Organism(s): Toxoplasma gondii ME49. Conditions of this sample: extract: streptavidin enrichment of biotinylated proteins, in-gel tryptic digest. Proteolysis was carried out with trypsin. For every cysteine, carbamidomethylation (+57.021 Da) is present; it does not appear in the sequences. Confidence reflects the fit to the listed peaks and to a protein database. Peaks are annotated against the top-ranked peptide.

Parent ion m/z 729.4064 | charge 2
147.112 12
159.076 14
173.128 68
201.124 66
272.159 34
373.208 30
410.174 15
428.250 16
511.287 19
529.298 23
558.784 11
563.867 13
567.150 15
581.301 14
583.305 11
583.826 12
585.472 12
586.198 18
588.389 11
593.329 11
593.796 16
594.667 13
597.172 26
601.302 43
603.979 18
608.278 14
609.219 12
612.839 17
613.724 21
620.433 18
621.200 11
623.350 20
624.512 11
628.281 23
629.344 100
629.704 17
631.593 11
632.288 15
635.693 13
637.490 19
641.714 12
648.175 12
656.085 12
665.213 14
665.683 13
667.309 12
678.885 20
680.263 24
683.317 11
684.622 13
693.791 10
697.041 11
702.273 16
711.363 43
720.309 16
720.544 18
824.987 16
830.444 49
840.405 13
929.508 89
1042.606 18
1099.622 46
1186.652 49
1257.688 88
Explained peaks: y1+ = 147.112, internal AS = 159.076, a2+ = 173.128, b2+ = 201.124, b3+ = 272.159, y3+ = 373.208, b6-H2O+ = 511.287, b6+ = 529.298, y5+ = 601.302, y12++ = 629.344, y13++ = 678.885, y7+ = 830.444, y8+ = 929.508, y9+ = 1042.606, y10+ = 1099.622, y11+ = 1186.652, y12+ = 1257.688
Likeliest peptide: TVASGIVTKPMPEK
Confidence: 0.99
PTMs: none
Formula: C64H112N16O20S
Calculated mass: 1456.7960 Da
Bonds covered: 10 of 13
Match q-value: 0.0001
Protein: Elongation factor Tu (TGME49_262380, A0A125YJ84)
Location: 539-552
Observed mass: 1456.798 Da
Residues the ladder does not order: T8-K9, P10-M11, P12-E13